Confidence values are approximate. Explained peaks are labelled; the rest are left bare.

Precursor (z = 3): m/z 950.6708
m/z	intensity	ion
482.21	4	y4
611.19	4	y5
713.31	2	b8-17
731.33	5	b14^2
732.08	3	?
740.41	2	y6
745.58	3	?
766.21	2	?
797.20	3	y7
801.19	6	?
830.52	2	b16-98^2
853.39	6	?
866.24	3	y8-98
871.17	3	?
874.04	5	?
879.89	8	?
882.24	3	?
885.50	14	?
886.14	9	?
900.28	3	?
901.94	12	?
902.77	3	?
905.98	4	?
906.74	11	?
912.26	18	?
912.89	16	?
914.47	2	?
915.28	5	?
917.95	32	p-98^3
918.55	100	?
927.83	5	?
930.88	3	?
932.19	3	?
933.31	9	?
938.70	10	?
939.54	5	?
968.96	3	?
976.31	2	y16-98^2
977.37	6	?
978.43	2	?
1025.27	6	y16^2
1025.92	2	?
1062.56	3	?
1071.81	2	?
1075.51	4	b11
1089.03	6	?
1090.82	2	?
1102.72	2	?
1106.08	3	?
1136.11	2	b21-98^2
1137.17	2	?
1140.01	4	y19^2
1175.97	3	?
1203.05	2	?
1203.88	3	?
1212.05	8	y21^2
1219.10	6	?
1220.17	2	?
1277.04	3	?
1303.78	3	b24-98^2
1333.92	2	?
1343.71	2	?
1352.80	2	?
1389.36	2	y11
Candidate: AKVEGSTGANC[+57.0215]QEES[+79.9663]EES[+79.9663]GEES[+79.9663]PAK
Confidence: probable
Modified residues: carbamidomethylation on C11, phosphorylation on S15, phosphorylation on S18 and phosphorylation on S22
Calculated mass: 2849.0025 Da
Mass error: -4.2 ppm
Share of listed intensity explained: 21%
Bonds covered: 9 of 24
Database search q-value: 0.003
From protein: HIRA-interacting protein 3 (Hirip3, Q8BLH7)
Organism: Mus musculus
Order taken from the database: A1-E4, G5-S6, T7-A9, N10-C11, Q12-E14, S15-S18, S22-K25

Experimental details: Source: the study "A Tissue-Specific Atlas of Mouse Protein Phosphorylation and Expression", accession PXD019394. Species: Mus musculus. Part of a tissue atlas of mouse protein expression and phosphorylation across nine tissues. These runs hold brain protein expression profiled by GeLC-MS, with 12 gel slices, and testis phosphoproteome profiled by SCX fractionation and IMAC enrichment, with 12 fractions each injected twice. Experimental condition: run type: fraction series; material: testis; extract: phosphopeptides, SCX-IMAC enrichment; fraction: 11. The digesting enzyme was trypsin. Which instrument and fragmentation? LTQ Orbitrap and CID. MS2 resolution: low (0.5 m/z tolerance).